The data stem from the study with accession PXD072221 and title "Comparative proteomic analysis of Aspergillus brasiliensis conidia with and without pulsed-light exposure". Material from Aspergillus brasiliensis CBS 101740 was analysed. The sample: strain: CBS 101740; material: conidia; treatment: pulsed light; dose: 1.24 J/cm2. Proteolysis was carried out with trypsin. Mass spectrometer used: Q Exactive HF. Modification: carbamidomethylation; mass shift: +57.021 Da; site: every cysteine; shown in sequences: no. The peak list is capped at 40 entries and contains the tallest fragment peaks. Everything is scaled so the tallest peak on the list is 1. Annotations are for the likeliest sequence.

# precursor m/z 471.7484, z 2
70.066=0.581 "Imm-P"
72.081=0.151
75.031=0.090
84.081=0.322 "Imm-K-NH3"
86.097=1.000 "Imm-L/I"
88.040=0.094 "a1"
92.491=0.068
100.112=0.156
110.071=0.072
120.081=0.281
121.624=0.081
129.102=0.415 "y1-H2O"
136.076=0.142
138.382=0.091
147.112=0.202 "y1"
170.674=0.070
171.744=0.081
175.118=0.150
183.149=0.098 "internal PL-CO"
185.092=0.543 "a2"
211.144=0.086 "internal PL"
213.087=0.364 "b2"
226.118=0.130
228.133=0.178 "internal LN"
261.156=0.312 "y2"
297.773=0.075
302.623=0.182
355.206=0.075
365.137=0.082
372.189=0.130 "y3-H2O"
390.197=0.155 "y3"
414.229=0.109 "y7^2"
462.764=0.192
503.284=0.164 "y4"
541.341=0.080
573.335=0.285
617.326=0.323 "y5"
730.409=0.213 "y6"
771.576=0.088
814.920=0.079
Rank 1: DPLNLENK
Confidence: very strong
Alternative assignments: n/a
Modifications: none
Precursor mass error: +0.5 ppm
Backbone bonds with an ion: 7 of 7
Protein match: Ribosomal eL28/Mak16 domain-containing protein (ASPBRDRAFT_198802, A0A1L9UC31)
Taxon: Aspergillus brasiliensis